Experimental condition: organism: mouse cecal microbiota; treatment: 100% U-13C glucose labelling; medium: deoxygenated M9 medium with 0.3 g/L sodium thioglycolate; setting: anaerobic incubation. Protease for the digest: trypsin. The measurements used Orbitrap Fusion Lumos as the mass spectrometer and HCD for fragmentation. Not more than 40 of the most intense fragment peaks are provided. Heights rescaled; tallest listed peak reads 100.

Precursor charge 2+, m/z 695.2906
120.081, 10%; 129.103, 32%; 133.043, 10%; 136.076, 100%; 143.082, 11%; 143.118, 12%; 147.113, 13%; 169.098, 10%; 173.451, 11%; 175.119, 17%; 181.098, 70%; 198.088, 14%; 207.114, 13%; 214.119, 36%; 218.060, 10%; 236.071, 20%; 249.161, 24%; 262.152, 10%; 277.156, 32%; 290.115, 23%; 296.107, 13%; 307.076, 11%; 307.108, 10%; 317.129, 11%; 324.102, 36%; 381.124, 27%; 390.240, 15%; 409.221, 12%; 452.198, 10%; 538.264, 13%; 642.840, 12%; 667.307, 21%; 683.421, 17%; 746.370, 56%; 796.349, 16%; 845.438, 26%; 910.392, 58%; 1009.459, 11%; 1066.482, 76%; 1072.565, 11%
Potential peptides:
1) YC[Carbamidomethyl]GVNEEEFSR, probability 99%
Mods: carbamidomethylation on C2
Molecular formula: C58H84N16O22S
Calculated mass: 1388.5667 Da
Mass error: -0.0 ppm
Intensity explained: 52%
Bond coverage: 9 of 10
Precursor neutral mass: 1388.567 Da
Residues whose order the peaks leave open: Y1-C2
Fragment annotation:
175.119: y1 +R
262.152: y2 +S
409.221: y3 +F
538.264: y4 +E
667.307: y5 +E
796.349: y6 +E
910.392: y7 +N
1009.459: y8 +V
1066.482: y9 +G
324.102: b2 +YC[Carbamidomethyl]
381.124: b3 +G
296.107: a2
214.119: internal VN
218.060: internal C[Carbamidomethyl]G
317.129: internal C[Carbamidomethyl]GV
120.081: imm. F
133.043: imm. C(cam)
136.076: imm. Y